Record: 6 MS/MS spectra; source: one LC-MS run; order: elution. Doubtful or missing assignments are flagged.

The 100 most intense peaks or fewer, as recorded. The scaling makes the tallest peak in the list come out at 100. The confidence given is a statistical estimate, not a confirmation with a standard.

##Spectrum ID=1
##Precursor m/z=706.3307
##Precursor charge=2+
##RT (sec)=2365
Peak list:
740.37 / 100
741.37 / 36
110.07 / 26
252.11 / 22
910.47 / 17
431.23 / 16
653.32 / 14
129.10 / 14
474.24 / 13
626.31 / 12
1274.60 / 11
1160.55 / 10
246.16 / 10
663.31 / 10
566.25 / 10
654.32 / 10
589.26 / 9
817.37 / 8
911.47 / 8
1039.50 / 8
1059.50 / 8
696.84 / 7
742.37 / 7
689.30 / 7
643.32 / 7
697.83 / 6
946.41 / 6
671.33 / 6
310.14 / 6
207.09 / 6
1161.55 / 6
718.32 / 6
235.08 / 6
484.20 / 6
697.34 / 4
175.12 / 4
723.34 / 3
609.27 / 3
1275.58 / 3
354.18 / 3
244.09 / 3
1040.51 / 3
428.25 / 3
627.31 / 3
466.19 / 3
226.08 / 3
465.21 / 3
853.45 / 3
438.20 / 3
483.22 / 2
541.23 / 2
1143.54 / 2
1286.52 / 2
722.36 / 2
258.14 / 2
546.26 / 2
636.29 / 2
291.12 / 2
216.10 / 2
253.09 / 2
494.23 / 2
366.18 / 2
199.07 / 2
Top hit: HNTLEVEN(+0.98)NNAR [strong, 95%]
Modified residues: deamidation on N8; Elemental formula: C56H90N20O23; Error: -1.4 ppm; Intensity explained: 30%; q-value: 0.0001; Measured neutral mass: 1410.647 Da
Annotated peaks: 110.07 [imm(H)] | 175.12 [y1] | 235.08 [b2-NH3] | 246.16 [y2] | 252.11 [b2] | 465.21 [y8-NH3(2+)] | 474.24 [y4] | 589.26 [y5] | 697.83 [precursor-NH3(2+)] | 718.32 [y6] | 817.37 [y7] | 946.41 [y8] | 1059.50 [y9] | 1143.54 [y10-NH3] | 1160.55 [y10] | 1161.55 [y10+i] | 1274.60 [y11]

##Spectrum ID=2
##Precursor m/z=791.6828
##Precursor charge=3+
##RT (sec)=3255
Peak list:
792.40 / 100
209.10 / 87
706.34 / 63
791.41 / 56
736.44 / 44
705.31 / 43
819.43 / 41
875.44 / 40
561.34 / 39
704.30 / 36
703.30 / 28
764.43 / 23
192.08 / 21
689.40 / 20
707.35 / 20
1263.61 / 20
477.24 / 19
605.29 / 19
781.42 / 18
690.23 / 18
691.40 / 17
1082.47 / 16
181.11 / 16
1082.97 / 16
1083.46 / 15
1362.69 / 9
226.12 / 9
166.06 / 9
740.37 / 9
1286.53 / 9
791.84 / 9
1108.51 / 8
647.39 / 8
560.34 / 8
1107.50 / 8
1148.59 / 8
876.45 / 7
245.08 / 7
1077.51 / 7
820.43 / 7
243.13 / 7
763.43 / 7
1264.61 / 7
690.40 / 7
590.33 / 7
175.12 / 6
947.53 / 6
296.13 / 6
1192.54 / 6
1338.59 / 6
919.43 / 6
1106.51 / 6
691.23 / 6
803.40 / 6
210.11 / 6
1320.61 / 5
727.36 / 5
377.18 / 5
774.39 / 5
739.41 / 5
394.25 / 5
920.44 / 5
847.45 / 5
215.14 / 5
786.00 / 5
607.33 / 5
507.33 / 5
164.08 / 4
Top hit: AHSC(+45.99)NNSSYVDSNKITQGSGTR selected as M+1 [very strong, 99%]
Modified residues: methylthio (MMTS) blocking on C4; Elemental formula: C93H150N32O37S2; Intensity explained: 35%; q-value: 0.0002; Measured neutral mass: 2372.027 Da (M+1 peak)
Annotated peaks: 175.12 [y1] | 181.11 [a2] | 209.10 [b2] | 210.11 [b2+i] | 296.13 [b3] | 477.24 [y5] | 605.29 [y6] | 706.34 [y7] | 707.35 [y7+i] | 819.43 [y8] | 820.43 [y8+i] | 947.53 [y9] | 1082.47 [y20(2+)] | 1082.97 [y20(2+)+i] | 1083.46 [y20(2+)+2i] | 1148.59 [y11] | 1263.61 [y12] | 1264.61 [y12+i] | 1362.69 [y13]

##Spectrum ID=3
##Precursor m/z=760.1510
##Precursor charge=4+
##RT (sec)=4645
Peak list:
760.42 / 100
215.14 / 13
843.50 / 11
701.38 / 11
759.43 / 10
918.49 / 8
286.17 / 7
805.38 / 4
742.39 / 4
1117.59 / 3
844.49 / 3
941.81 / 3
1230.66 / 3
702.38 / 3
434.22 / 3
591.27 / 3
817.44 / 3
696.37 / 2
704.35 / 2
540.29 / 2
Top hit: TIASPQRPLSGQNVNNELSNSKPAVSAEK selected as M+1 [weak, 55%]
Measured neutral mass: 3036.575 Da (M+1 peak)
Annotated peaks: 215.14 [b2] | 286.17 [b3] | 434.22 [y4] | 701.38 [y7] | 702.38 [y7+i] | 1117.59 [y11] | 1230.66 [y12]

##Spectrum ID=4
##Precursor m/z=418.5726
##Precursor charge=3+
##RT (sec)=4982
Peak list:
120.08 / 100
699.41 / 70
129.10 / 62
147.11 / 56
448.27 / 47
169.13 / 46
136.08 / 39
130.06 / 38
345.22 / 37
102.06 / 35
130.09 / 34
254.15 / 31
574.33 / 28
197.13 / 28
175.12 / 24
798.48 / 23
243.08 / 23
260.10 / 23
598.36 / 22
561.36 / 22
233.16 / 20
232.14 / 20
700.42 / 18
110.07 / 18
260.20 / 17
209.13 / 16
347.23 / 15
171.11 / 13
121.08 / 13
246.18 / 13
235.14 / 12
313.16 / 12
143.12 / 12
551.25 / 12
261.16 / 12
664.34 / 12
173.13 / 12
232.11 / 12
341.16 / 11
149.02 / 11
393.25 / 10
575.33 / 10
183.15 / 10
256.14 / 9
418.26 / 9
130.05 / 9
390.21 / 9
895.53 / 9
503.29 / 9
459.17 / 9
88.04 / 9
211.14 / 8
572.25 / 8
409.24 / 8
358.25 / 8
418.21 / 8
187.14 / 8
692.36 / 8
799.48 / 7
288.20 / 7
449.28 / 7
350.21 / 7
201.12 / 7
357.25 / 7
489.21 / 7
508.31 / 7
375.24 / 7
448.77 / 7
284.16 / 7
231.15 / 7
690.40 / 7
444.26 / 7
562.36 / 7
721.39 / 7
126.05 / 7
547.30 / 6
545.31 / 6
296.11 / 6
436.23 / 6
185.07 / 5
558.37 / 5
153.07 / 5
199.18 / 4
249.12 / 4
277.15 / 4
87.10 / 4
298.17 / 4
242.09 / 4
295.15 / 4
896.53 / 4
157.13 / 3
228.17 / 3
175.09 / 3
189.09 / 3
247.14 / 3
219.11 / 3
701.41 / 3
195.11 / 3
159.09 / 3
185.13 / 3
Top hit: KVFSTELTSIK selected as M+1 [strong, 90%]
Modified residues: none; Elemental formula: C57H97N13O18; Intensity explained: 32%; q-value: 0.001; Measured neutral mass: 1252.696 Da (M+1 peak)
Annotated peaks: 102.06 [imm(E)] | 120.08 [imm(F)] | 121.08 [imm(F)+i] | 129.10 [y1-H2O] | 130.09 [y1-NH3] | 147.11 [y1] | 211.14 [b2-NH3] | 228.17 [b2] | 260.20 [y2] | 347.23 [y3] | 375.24 [b3] | 444.26 [b4-H2O] | 448.27 [y4] | 449.28 [y4+i] | 545.31 [b5-H2O] | 561.36 [y5] | 562.36 [y5+i] | 690.40 [y6] | 692.36 [b6]

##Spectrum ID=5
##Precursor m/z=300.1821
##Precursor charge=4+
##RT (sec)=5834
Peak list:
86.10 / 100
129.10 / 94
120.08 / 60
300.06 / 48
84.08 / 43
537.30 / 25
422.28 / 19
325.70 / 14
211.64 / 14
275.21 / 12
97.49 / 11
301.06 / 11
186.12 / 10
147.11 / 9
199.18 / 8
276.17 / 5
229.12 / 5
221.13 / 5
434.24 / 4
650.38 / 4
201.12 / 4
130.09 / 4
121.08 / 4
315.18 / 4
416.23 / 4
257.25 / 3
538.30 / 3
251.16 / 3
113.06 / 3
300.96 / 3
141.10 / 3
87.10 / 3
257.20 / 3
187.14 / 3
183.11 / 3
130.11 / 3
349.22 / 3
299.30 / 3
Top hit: GKFTLLDFKK selected as M+1 [very strong, 99%]
Modified residues: none; Elemental formula: C58H93N13O14; Intensity explained: 80%; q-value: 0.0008; Measured neutral mass: 1196.699 Da (M+1 peak)
Annotated peaks: 84.08 [imm(K-NH3)] | 86.10 [imm(L/I)] | 87.10 [imm(L/I)+i] | 120.08 [imm(F)] | 121.08 [imm(F)+i] | 129.10 [y1-H2O] | 130.09 [y1-NH3] | 130.11 [y1-H2O+i] | 147.11 [y1] | 186.12 [b2] | 201.12 [int LD-CO] | 211.64 [y3(2+)] | 229.12 [int LD] | 257.20 [y2-H2O] | 275.21 [y2] | 276.17 [int KF] | 315.18 [b3-H2O] | 325.70 [y5(2+)] | 416.23 [b4-H2O] | 422.28 [y3] | 434.24 [b4] | 537.30 [y4] | 650.38 [y5]

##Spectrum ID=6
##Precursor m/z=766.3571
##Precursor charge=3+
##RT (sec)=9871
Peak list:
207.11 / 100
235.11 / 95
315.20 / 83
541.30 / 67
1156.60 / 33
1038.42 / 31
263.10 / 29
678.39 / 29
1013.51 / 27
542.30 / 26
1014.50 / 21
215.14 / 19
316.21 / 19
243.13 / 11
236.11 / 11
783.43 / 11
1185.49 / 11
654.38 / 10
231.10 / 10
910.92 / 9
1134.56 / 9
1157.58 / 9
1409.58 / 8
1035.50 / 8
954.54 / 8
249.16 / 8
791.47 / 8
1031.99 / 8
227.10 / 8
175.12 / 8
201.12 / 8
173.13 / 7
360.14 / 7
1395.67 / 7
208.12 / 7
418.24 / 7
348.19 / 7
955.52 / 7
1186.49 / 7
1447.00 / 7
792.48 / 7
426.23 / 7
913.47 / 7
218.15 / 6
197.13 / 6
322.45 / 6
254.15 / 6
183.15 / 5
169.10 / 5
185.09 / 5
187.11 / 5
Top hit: AYLEDFYNFVTEEIPEPAK and a sodium ion in place of a proton (+21.982 Da), position not fixed by the fragments [strong, 90%]
Measured neutral mass: 2296.049 Da
Annotated peaks: 169.10 [int PA] | 201.12 [y2-NH3] | 207.11 [a2] | 208.12 [a2+i] | 215.14 [int LE-CO] | 218.15 [y2] | 227.10 [int PE] | 235.11 [b2] | 236.11 [b2+i] | 243.13 [int LE] | 263.10 [int DF] | 315.20 [y3] | 316.21 [y3+i] | 348.19 [b3] | 426.23 [y4-H2O] | 541.30 [y5] | 542.30 [y5+i] | 654.38 [y6] | 783.43 [y7] | 910.92 [y15(2+)] | 1031.99 [y17(2+)] | 1035.50 [y9] | 1134.56 [y10] | 1395.67 [y12]

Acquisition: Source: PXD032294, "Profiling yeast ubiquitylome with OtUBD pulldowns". The sample was taken from Saccharomyces cerevisiae. Sample conditions: material: whole cell lysate, affinity pulldown eluate; medium: YPD; time: mid-exponential phase. Digestion protease: trypsin. Analysis was carried out on Q Exactive.